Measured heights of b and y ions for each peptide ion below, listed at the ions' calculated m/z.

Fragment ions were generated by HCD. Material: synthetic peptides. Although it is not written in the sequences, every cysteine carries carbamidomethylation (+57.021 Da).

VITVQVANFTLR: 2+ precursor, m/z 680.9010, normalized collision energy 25
175.119=10% (y1)
213.160=37% (b2)
314.207=31% (b3)
389.251=18% (y3)
474.767=25% (y8^2)
524.301=15% (y9^2)
574.825=11% (y10^2)
650.362=15% (y5)
721.399=71% (y6)
820.468=44% (y7)
948.526=100% (y8)
1047.595=29% (y9)
1148.642=60% (y10)

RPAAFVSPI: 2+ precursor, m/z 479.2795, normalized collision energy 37
132.102=2% (y1)
229.155=100% (y2)
316.187=8% (y3)
396.235=9% (b4)
543.304=25% (b5)
642.372=15% (b6)
729.404=29% (b7)

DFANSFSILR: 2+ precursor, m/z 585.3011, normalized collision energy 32
175.119=13% (y1)
263.103=77% (b2)
288.203=10% (y2)
334.140=14% (b3)
401.287=7% (y3)
448.183=2% (b4)
488.319=34% (y4)
535.215=2% (b5)
635.388=37% (y5)
722.420=59% (y6)
836.462=88% (y7)
907.500=100% (y8)

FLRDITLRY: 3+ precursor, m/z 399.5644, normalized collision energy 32
182.081=7% (y1)
209.134=2% (b3^2)
261.160=3% (b2)
266.648=22% (b4^2)
276.661=2% (y4^2)
338.182=11% (y2)
417.261=5% (b3)
451.266=45% (y3)
468.767=29% (y7^2)
525.309=100% (y8^2)
532.288=50% (b4)
552.314=56% (y4)
645.372=8% (b5)
665.398=8% (y5)
746.420=2% (b6)
780.425=10% (y6)

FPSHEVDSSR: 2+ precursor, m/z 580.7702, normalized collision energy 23
175.119=3% (y1)
245.128=15% (b2)
332.160=9% (b3)
349.183=27% (y3)
415.194=29% (y7^2)
458.710=87% (y8^2)
464.210=6% (y4)
469.219=8% (b4)
507.236=100% (y9^2)
563.278=17% (y5)
598.262=9% (b5)
692.321=20% (y6)
697.330=6% (b6)
812.357=26% (b7)
829.380=16% (y7)
916.412=44% (y8)

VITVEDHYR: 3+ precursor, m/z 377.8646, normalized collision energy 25
175.119=7% (y1)
213.160=17% (b2)
238.124=5% (y3^2)
295.638=4% (y4^2)
314.207=1% (b3)
338.182=10% (y2)
360.159=15% (y5^2)
409.693=29% (y6^2)
460.217=90% (y7^2)
475.241=27% (y3)
516.759=14% (y8^2)
590.268=25% (y4)
719.311=100% (y5)
818.379=19% (y6)
919.427=8% (y7)

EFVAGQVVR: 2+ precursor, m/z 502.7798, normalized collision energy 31
175.119=12% (y1)
274.187=7% (y2)
277.118=34% (b2)
315.190=2% (y6^2)
364.724=4% (y7^2)
373.256=10% (y3)
376.187=6% (b3)
501.314=8% (y4)
558.336=70% (y5)
629.373=100% (y6)
728.441=43% (y7)

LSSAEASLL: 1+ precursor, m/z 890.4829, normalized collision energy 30
201.123=64% (b2)
245.186=28% (y2)
288.155=29% (b3)
359.193=31% (b4)
488.235=100% (b5)
559.272=76% (b6)
646.304=59% (b7)
759.388=36% (b8)

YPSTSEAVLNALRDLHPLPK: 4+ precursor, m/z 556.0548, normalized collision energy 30
147.113=14% (y1)
227.655=11% (y4^2)
244.166=60% (y2)
261.123=19% (b2)
348.155=6% (b3)
352.726=30% (y6^2)
425.251=9% (y11^3)
454.302=48% (y4)
462.945=21% (y12^3)
488.290=8% (y8^2)
544.832=7% (y9^2)
580.351=12% (y10^2)
589.972=6% (b16^3)
625.355=8% (y17^3)
637.372=79% (y11^2)
654.365=5% (y18^3)
660.018=8% (b18^3)
665.278=15% (b6)
686.716=45% (y19^3)
693.914=100% (y12^2)
736.315=33% (b7)
743.449=34% (y13^2)
759.383=35% (b14^2)
778.967=33% (y14^2)
815.925=9% (b15^2)
835.383=14% (b8)
843.489=18% (y15^2)
887.005=38% (y16^2)
937.528=12% (y17^2)

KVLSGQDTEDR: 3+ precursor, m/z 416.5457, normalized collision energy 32
175.119=100% (y1)
228.171=4% (b2)
260.622=5% (y4^2)
290.146=51% (y2)
341.255=16% (b3)
419.188=74% (y3)
428.287=10% (b4)
485.308=19% (b5)
520.236=75% (y4)
613.367=3% (b6)
635.263=74% (y5)

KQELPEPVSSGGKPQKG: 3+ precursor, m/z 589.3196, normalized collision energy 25
204.134=8% (y2)
257.161=2% (b2)
298.674=4% (b5^2)
336.195=5% (y7^2)
363.195=8% (b6^2)
379.711=14% (y8^2)
386.203=5% (b3)
411.721=56% (b7^2)
423.227=42% (y9^2)
429.246=12% (y4)
461.256=15% (b8^2)
499.287=24% (b4)
504.772=13% (b9^2)
521.288=55% (y11^2)
596.340=5% (b5)
614.362=10% (y6)
634.336=31% (y13^2)
669.357=4% (b13^2)
671.383=24% (y7)
690.878=10% (y14^2)
725.383=100% (b6)
755.399=22% (y15^2)
758.416=28% (y8)
781.912=7% (b15^2)
819.428=42% (y16^2)
845.448=73% (y9)
921.504=21% (b8)
944.516=8% (y10)
1008.536=5% (b9)
1041.569=5% (y11)
1267.664=3% (y13)

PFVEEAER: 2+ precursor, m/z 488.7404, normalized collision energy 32
175.119=12% (y1)
245.128=56% (b2)
304.162=2% (y2)
344.197=8% (b3)
375.199=11% (y3)
473.239=2% (b4)
504.241=18% (y4)
633.284=50% (y5)
732.352=100% (y6)
879.421=58% (y7)

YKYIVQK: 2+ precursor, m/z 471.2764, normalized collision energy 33
147.113=100% (y1)
244.166=8% (y4^2)
275.171=32% (y2)
292.166=20% (b2)
374.240=42% (y3)
389.745=13% (y6^2)
455.229=17% (b3)
487.324=20% (y4)
650.387=89% (y5)
778.482=19% (y6)